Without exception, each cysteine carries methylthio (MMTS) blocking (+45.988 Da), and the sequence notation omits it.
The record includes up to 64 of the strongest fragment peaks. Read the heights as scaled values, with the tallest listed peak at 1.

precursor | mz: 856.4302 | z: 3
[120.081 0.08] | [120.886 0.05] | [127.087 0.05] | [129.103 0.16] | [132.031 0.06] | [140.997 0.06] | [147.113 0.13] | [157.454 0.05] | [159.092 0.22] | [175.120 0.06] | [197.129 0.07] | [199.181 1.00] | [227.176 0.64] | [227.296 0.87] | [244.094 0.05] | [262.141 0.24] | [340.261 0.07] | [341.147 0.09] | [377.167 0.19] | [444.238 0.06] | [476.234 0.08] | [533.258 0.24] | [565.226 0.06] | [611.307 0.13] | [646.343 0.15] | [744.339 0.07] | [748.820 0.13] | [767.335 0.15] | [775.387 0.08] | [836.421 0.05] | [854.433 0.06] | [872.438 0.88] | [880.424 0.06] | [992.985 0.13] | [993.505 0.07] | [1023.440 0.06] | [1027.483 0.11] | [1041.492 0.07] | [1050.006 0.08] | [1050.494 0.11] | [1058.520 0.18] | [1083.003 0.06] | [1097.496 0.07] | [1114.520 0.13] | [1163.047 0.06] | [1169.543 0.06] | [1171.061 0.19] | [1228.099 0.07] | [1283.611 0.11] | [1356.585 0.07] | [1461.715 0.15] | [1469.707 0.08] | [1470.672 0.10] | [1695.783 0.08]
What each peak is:
  147.113 y1 +K
  262.141 y2 +D
  377.167 y3 +D
  476.234 y4 +V
  533.258 y5 +G
  646.343 y6 +L
  775.387 y7 +E
  872.438 y8 +P
  1058.520 y9 +W
  1461.715 y12 +FQQ
  1050.006 y18(2+)
  1114.520 y19(2+) +E
  1171.061 y20(2+) +L
  227.176 b2 +IL
  340.261 b3 +L
  993.505 b9
  129.103 y1-H2O
  854.433 y8-H2O
  1041.492 y9-NH3
  1169.543 y10-NH3
  199.181 a2
  611.307 int. PELGVD
  120.081 imm F
  159.092 imm W
Sequences that fit:
1. ILLEN(deam)GQSHLFQQWPELGVDDK	tentative, 50%
2. ILLENGQ(deam)SHLFQQWPELGVDDK	tentative, 45%
These differ only in where the modification sits.

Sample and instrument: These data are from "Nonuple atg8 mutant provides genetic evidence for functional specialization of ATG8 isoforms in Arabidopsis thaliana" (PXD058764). organism=Arabidopsis thaliana. The sample: strain: Col-0; material: seedlings, 7-day-old; extract: streptavidin pull-down of biotinylated proteins, on-bead trypsin digest. The proteins underwent trypsin digestion. Acquisition details: instrument Orbitrap Exploris 480, fragmentation HCD.